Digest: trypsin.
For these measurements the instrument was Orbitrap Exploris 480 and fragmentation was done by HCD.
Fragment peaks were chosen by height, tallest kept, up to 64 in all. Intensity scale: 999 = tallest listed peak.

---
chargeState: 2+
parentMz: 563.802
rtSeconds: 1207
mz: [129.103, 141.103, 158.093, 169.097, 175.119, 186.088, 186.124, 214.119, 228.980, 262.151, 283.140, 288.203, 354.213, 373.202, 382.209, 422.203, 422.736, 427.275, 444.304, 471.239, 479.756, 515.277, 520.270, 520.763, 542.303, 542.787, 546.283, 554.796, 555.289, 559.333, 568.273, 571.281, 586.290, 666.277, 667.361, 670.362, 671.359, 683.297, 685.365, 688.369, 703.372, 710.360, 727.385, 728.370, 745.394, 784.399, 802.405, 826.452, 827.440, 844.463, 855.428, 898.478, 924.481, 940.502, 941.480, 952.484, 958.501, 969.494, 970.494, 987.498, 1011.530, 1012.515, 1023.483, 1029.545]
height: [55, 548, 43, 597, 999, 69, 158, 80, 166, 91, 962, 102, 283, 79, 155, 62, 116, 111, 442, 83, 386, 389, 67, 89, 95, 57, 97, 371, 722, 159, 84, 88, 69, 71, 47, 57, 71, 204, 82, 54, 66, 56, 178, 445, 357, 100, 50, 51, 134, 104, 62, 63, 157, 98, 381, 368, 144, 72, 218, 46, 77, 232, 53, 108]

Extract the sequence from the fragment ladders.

The precursor at m/z 563.802 with charge 2+ has a neutral mass of 1125.589 Da.

The y series is read from the C-terminus and starts from water plus a proton (19.018):
y1 175.119: +156.101 = R
y3 444.304: +269.185 = a gap (could be L/I + R, in either order)
y4 559.333: +115.029 = D
y5 688.369: +129.036 = E
y6 745.394: +57.025 = G
y7 844.463: +99.069 = V
y8 958.501: +114.038 = N
y9 1029.545: +71.044 = A
Taking the last y ion from MH+ leaves 97.05 = P

b series read N-terminus first; origin at a proton (1.007):
b2 169.097: +168.090 = a gap (could be A + P, in either order)
b3 283.140: +114.043 = N
b4 382.209: +99.069 = V
b 568.273: +186.064 = a gap (could be W, or A + D, or E + G, in either order)
b 683.297: +115.024 = D
b 952.484: +269.187 = a gap (could be L/I + R, in either order)
End of the b ladder to MH+ - H2O: 156.10 = R

So far the sequence reads PANVGED{269.187}R, with masses in place of the unread parts.

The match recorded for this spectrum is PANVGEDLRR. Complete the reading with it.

LR weighs 269.185, for the gap of 269.187.
Peptide mass: 1125.589 Da (calculated).

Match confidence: 0.99
Assigned peaks: 141.10 [a2] | 158.09 [y1-NH3] | 169.10 [b2] | 175.12 [y1] | 186.09 [int. AN] | 186.12 [int. NV-CO] | 214.12 [int. NV] | 283.14 [b3] | 354.21 [a4] | 373.20 [y6++] | 382.21 [b4] | 422.20 [b5-NH3] | 422.74 [y7++] | 427.28 [y3-NH3] | 444.30 [y3] | 471.24 [y8-NH3++] | 479.76 [y8++] | 515.28 [y9++] | 542.30 [y4-NH3] | 554.80 [prec-H2O++] | 555.29 [prec-NH3++] | 559.33 [y4] | 568.27 [b6] | 666.28 [b7-NH3] | 670.36 [y5-H2O] | 683.30 [b7] | 688.37 [y5] | 727.39 [y6-H2O] | 728.37 [y6-NH3] | 745.39 [y6] | 826.45 [y7-H2O] | 827.44 [y7-NH3] | 844.46 [y7] | 940.50 [y8-H2O] | 941.48 [y8-NH3] | 952.48 [b9] | 958.50 [y8] | 1011.53 [y9-H2O] | 1012.52 [y9-NH3] | 1029.55 [y9]